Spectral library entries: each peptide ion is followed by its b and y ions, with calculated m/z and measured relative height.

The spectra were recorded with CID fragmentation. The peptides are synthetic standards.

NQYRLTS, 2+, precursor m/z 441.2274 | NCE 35
(639.346 1.000) <y5>
(388.706 0.829) <b6++>
(243.109 0.439) <b2>
(406.172 0.146) <b3>
(476.283 0.134) <y4>
(675.357 0.122) <b5>
(384.206 0.085) <y6++>
(776.405 0.085) <b6>
(207.098 0.073) <y2>
(562.273 0.061) <b4>
(767.405 0.049) <y6>
(338.182 0.037) <b5++>
(320.182 0.024) <y3>

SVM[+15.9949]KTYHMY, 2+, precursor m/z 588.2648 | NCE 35
(495.215 1.000) <y7++>
(497.728 0.820) <b8++>
(863.408 0.540) <b7>
(432.208 0.500) <b7++>
(313.122 0.280) <y2>
(714.292 0.260) <y5>
(989.422 0.240) <y7>
(842.387 0.220) <y6>
(450.181 0.160) <y3>
(613.244 0.110) <y4>
(334.143 0.100) <b3>
(544.749 0.100) <y8++>
(187.108 0.070) <b2>
(726.349 0.070) <b6>
(462.238 0.050) <b4>
(563.286 0.050) <b5>
(182.081 0.040) <y1>
(994.448 0.020) <b8>

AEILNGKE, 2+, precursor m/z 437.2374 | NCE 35
(673.388 1.000) <y6>
(201.087 0.570) <b2>
(560.304 0.530) <y5>
(314.171 0.390) <b3>
(427.255 0.310) <b4>
(447.220 0.300) <y4>
(401.719 0.250) <y7++>
(726.414 0.170) <b7>
(333.177 0.140) <y3>
(337.198 0.130) <y6++>
(148.060 0.120) <y1>
(541.298 0.110) <b5>
(276.155 0.040) <y2>
(363.711 0.030) <b7++>
(598.320 0.010) <b6>
(802.430 0.010) <y7>

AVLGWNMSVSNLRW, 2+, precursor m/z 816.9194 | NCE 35
(675.357 1.000) <y5>
(731.867 0.960) <y12++>
(714.874 0.900) <b13++>
(1106.541 0.480) <y9>
(861.458 0.470) <y7>
(772.381 0.320) <b7>
(992.498 0.300) <y8>
(774.426 0.270) <y6>
(361.198 0.250) <y2>
(588.325 0.240) <y4>
(958.482 0.240) <b9>
(781.401 0.190) <y13++>
(474.282 0.180) <y3>
(1272.641 0.180) <b12>
(527.298 0.170) <b5>
(1349.642 0.170) <y11>
(641.341 0.140) <b6>
(1292.620 0.120) <y10>
(859.413 0.110) <b8>
(1045.514 0.090) <b10>
(646.814 0.080) <y10++>
(1159.556 0.060) <b11>
(341.218 0.050) <b4>
(284.197 0.040) <b3>
(1428.742 0.030) <b13>
(1462.726 0.030) <y12>
(431.233 0.020) <y7++>
(553.774 0.010) <y9++>

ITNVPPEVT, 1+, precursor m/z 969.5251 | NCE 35
(850.467 1.000) <b8>
(525.303 0.840) <b5>
(445.229 0.160) <y4>
(751.398 0.140) <b7>
(622.356 0.040) <b6>

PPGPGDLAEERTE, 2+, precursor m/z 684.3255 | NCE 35
(635.799 1.000) <y12++>
(847.416 0.480) <y7>
(534.252 0.350) <y4>
(521.235 0.270) <b6>
(558.762 0.230) <y10++>
(734.332 0.200) <y6>
(834.399 0.200) <b9>
(587.273 0.180) <y11++>
(1173.538 0.140) <y11>
(424.211 0.130) <y7++>
(560.275 0.110) <b11++>
(405.209 0.100) <y3>
(663.294 0.100) <y5>
(610.799 0.090) <b12++>
(963.442 0.080) <b10>
(1116.517 0.080) <y10>
(406.208 0.060) <b5>
(1019.464 0.060) <y9>
(1270.591 0.050) <y12>
(634.320 0.040) <b7>
(962.443 0.040) <y8>
(705.357 0.030) <b8>
(252.134 0.020) <b3>
(249.108 0.010) <y2>

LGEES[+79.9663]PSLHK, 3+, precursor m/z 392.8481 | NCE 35
(532.226 1.000) <y9++>
(484.288 0.710) <y4>
(171.113 0.280) <b2>
(374.673 0.210) <y6++>
(503.716 0.200) <y8++>
(429.198 0.140) <b4>
(300.155 0.080) <b3>
(439.194 0.080) <y7++>
(147.113 0.060) <y1>
(515.716 0.050) <b9++>
(199.132 0.040) <y3++>
(284.172 0.040) <y2>
(748.339 0.030) <y6>
(242.648 0.020) <y4++>
(397.256 0.010) <y3>

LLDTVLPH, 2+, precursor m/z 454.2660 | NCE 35
(681.357 1.000) <y6>
(227.175 0.360) <b2>
(366.214 0.270) <y3>
(542.318 0.200) <b5>
(566.330 0.140) <y5>
(342.202 0.120) <b3>
(253.130 0.100) <y2>
(443.250 0.090) <b4>
(465.282 0.090) <y4>
(156.077 0.040) <y1>
(655.403 0.040) <b6>
(397.724 0.030) <y7++>
(794.441 0.030) <y7>
(341.182 0.020) <y6++>